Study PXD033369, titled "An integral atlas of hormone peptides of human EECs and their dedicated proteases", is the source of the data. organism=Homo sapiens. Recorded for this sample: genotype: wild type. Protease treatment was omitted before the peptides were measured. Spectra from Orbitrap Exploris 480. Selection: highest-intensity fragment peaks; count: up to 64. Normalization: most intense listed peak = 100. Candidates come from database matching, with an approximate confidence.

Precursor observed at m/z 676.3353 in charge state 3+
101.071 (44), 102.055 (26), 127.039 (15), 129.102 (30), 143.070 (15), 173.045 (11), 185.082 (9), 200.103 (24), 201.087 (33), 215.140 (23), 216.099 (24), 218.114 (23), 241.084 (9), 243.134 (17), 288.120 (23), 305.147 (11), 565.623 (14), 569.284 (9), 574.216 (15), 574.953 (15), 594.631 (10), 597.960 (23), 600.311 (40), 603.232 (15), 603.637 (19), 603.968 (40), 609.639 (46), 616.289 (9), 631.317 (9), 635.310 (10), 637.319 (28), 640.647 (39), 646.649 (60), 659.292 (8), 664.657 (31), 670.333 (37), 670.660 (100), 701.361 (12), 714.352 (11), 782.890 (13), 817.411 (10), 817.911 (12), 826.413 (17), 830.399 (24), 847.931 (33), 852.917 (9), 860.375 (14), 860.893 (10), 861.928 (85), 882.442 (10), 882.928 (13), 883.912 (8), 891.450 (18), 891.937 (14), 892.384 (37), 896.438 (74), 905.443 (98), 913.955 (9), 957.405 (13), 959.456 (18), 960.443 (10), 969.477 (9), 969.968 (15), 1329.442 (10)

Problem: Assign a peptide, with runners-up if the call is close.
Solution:
1. RSLQDTEEKSRSFSASQA, 0.99

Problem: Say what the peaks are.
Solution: imm(Q) at 101.071; imm(E) at 102.055; y2-18 at 200.103; y2-17 at 201.087; int(SQ) at 216.099; y2 at 218.114; y3-17 at 288.120; y3 at 305.147; b5 at 600.311; p-18(3+) at 670.333; p-17(3+) at 670.660; b6 at 701.361; y13(2+) at 714.352; b13(2+) at 782.890; b14-18(2+) at 817.411; b14-18(2+) 13C at 817.911; b14(2+) at 826.413; b7 at 830.399; b15-18(2+) at 852.917; b15(2+) at 861.928; y16-17(2+) at 883.912; b16-18(2+) at 896.438; b16(2+) at 905.443; b8 at 959.456; b17(2+) at 969.477

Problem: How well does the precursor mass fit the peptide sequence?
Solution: The m/z should be 676.3311 in theory, so the error is +6.2 ppm.

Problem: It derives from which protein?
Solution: Pro-glucagon (GCG, P01275), residues 21 to 38.

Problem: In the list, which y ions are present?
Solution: y2, y3 and y13.